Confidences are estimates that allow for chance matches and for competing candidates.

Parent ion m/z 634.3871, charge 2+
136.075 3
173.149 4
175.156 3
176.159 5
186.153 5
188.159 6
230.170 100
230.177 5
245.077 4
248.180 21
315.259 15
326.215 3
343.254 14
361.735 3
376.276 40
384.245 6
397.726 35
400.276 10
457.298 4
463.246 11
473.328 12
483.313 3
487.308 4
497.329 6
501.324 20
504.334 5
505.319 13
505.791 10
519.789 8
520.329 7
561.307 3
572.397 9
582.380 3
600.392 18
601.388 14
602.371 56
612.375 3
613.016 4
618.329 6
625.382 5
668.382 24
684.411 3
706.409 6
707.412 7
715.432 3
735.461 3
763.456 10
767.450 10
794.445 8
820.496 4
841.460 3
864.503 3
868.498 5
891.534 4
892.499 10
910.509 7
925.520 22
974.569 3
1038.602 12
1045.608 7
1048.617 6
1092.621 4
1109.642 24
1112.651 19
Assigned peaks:
- imm Y, 136.075
- intact tag, 230.170
- a1, 315.259
- b1, 343.254
- y1, 376.276
- b2, 400.276
- a3, 473.328
- b3-H2O, 483.313
- y2-H2O, 487.308
- b3, 501.324
- y2, 505.319
- a4, 572.397
- b4-H2O, 582.380
- b4, 600.392
- prec-H2O^2+, 625.382
- y3, 668.382
- a5, 735.461
- b5, 763.456
- y4, 767.450
- a6, 864.503
- y5, 868.498
- b6, 892.499
- y6, 925.520
Suggested sequence: (+229.16)-LGTVYEK(+229.16)
Posterior probability: 99%
Mods: a TMT 6/10/11-plex tag on the N-terminus and a TMT 6/10/11-plex tag on K7
Theoretical neutral mass: 1266.7589 Da
Cleavages seen: 6 of 6
From protein: Heat shock 70 kDa protein 4L (Hspa4l, F7F2F3)
Position in protein: 814-820
Residues whose order the peaks leave open: none

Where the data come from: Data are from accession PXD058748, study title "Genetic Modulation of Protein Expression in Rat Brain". Species: Rattus norvegicus. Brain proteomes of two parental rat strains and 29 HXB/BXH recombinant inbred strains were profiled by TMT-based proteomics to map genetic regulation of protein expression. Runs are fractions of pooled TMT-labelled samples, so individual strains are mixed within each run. Conditions of this sample: material: whole brain. Proteolytic enzyme: trypsin. For these measurements the instrument was Orbitrap Fusion and fragmentation was done by HCD.